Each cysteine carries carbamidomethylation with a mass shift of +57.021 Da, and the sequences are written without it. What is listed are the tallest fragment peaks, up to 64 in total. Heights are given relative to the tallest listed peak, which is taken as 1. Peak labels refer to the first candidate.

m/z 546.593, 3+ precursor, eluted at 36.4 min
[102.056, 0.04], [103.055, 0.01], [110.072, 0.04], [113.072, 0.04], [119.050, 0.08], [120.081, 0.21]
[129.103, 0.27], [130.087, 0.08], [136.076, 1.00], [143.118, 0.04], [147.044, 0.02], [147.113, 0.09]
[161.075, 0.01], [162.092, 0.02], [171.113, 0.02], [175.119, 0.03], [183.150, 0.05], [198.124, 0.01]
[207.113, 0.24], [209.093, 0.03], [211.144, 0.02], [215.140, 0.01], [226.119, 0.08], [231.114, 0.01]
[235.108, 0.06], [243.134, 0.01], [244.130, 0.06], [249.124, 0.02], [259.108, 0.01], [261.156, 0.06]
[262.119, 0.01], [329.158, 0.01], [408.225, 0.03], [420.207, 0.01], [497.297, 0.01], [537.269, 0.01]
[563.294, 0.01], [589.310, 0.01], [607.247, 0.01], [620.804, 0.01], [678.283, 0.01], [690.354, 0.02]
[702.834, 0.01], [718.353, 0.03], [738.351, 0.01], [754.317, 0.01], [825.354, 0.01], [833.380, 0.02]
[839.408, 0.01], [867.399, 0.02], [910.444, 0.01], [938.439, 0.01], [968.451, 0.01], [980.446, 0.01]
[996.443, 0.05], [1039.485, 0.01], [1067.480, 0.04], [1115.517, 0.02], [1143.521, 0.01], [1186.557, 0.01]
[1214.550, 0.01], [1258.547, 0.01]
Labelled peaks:
  147.113 y1
  261.156 y2
  408.225 y3
  537.269 y4
  563.294 y9^2
  620.804 y10^2
  235.108 b2
  129.103 y1-H2O
  130.087 y1-NH3
  244.130 y2-NH3
  207.113 a2
  215.140 IE-CO internal
  243.134 IE internal
  262.119 FN internal
  329.158 DGR internal
  102.056 imm(E)
  120.081 imm(F)
  136.076 imm(Y)
Suggested sequence: YAYDGRDFIEFNK (confident, 99%)
PTMs: none
Theoretical neutral mass: 1636.7522 Da
Cleavages seen: 7 of 12
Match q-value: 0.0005
Protein: Zinc-alpha-2-glycoprotein (AZGP1, A0A3Q2I8Y6)
Precursor neutral mass: 1636.757 Da

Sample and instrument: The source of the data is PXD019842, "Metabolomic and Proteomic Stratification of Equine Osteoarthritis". The biological material was derived from Equus caballus. Sample conditions: material: synovial fluid; extract: native (no depletion). The protease used was trypsin. Note that the instrument was Q Exactive.